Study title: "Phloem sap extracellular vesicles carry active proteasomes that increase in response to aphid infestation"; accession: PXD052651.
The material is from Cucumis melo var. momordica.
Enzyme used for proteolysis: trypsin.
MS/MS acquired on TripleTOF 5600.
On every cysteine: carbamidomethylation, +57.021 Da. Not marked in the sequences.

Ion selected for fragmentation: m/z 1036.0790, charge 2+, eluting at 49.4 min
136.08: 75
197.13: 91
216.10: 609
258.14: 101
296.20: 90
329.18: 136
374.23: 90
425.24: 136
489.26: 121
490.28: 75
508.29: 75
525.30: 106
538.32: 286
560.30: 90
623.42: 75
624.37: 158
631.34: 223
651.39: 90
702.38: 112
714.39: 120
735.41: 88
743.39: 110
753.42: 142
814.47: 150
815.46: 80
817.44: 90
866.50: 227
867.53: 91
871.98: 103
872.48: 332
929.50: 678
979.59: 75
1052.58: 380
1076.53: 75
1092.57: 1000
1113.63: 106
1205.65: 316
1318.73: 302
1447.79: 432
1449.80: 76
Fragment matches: y4 489.26 | y5 560.30 | y6 631.34 | y7 702.38 | y8 815.46 | y9 872.48 | y10 929.50 | y11 1092.57 | y12 1205.65 | y13 1318.73 | y14 1447.79 | y17++ 871.98 | b2 216.10 | b3 329.18 | b5 525.30 | b6 624.37 | b7 753.42 | b8 866.50 | b9 979.59 | y16-H2O++ 814.47 | b5-NH3 508.29 | b7-H2O 735.41 | int(PV) 197.13 | int(PVV) 296.20 | int(PVVE) 425.24 | int(PVVEL) 538.32 | imm. Y 136.08
Suggested sequence: TNIPVVELIYGGLAAADVQK
Reliability: high, 99%
Alternatives: none found
Chemical formula: C94H155N23O29
Calculated mass: 2070.1361 Da
Share of listed intensity explained: 81%
Bond coverage: 14 of 19
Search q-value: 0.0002
Organism: Cucumis melo
Neutral mass: 2070.143 Da
Residues the ladder does not order: T1-N2, P4-V5, D17-K20